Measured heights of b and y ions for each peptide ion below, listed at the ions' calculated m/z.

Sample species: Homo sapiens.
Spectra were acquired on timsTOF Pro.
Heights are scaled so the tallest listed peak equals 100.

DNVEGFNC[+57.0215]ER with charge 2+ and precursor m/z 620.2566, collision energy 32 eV
230.08 31 b2
329.15 47 b3
458.19 31 b4
464.19 22 y3
578.24 25 y4
725.30 25 y5
782.33 78 y6
911.37 100 y7
1010.44 20 y8

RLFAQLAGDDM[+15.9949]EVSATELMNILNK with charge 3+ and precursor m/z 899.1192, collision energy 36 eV
374.24 36 y3
487.32 62 y4
488.30 54 b4
601.37 46 y5
616.36 58 b5
617.80 55 b11^2
682.32 62 b12^2
729.44 48 b6
731.85 100 b13^2
732.41 66 y6
775.37 66 b14^2
800.48 59 b7
810.89 61 b15^2
845.49 30 y7
861.41 26 b16^2
862.42 35 y15^2
925.93 70 b17^2
948.44 14 y17^2
972.53 42 b9
974.53 45 y8
982.48 59 b18^2
1040.50 24 y19^2
1048.00 35 b19^2
1075.58 55 y9
1087.55 48 b10
1146.62 36 y10
1161.56 43 b21^2
1218.10 54 b22^2
1233.65 29 y11
1234.59 20 b11
1275.12 72 b23^2
1363.63 48 b12
1549.73 10 b14

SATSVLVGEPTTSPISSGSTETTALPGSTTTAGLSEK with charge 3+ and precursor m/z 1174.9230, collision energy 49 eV
446.22 48 b5
533.29 73 y5
559.31 100 b6
705.38 59 y7
1147.07 47 y24^2
1148.58 83 y12
1190.59 67 y25^2
1230.62 37 b13
1261.66 20 y13

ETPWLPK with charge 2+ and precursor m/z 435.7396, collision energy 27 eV
231.10 73 b2
244.17 64 y2
357.25 100 y3
543.33 54 y4
627.31 41 b5
640.38 67 y5

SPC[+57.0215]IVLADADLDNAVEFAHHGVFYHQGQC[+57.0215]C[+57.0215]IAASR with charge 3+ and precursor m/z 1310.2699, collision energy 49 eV
458.21 100 b4
557.28 35 b5
670.36 46 b6
856.42 89 b8
877.40 69 y15^2
927.46 48 b9
1014.46 90 y17^2

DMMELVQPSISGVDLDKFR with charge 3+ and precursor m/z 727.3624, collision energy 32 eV
378.12 52 b3
475.26 100 y8^2
507.16 72 b4
518.77 65 y9^2
565.31 52 y4
620.24 45 b5
667.36 83 y12^2
678.39 51 y5
719.31 34 b6
731.39 62 y13^2
780.92 60 y14^2
793.42 72 y6
837.46 60 y15^2
901.99 58 y16^2
949.51 65 y8
967.51 48 y17^2
1036.54 38 y9
1149.63 17 y10
1236.66 41 y11
1333.71 14 y12

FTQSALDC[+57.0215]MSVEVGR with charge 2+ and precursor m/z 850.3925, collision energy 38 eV
460.25 50 y4
464.21 60 b4
535.25 39 b5
646.35 37 y6
648.34 26 b6
763.36 34 b7
777.39 29 y7
923.39 43 b8
937.42 6 y8
1052.45 41 y9
1054.43 35 b9
1165.53 100 y10
1236.57 35 y11
1323.60 22 y12

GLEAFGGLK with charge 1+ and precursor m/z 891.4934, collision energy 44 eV
317.22 66 y3
374.24 84 y4
521.31 93 y5
575.28 91 b6
592.35 100 y6
632.30 67 b7
721.39 42 y7
745.39 54 b8

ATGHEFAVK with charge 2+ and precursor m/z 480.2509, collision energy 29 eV
496.22 22 b5
593.33 100 y5
643.28 83 b6
714.32 80 b7
730.39 73 y6
787.41 79 y7
888.46 84 y8

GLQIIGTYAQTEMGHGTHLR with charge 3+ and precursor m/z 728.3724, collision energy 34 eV
299.17 100 b3
412.26 19 b4
525.34 28 b5
582.36 26 b6
583.33 25 y5
633.80 26 y11^2
669.32 39 y12^2
720.39 20 y6
750.85 34 y13^2
777.41 21 y7
801.38 24 y14^2
829.40 28 b16^2
829.89 30 y15^2
886.43 41 y16^2
908.45 11 y8
942.97 31 y17^2
1037.49 29 y9
1138.54 3 y10
1266.60 11 y11
1337.64 7 y12

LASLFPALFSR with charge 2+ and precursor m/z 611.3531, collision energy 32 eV
272.16 100 b3
385.24 52 b4
532.31 78 b5
593.34 47 y5
690.39 64 y6
837.46 32 y7
950.55 43 y8
1037.58 40 y9
1108.61 38 y10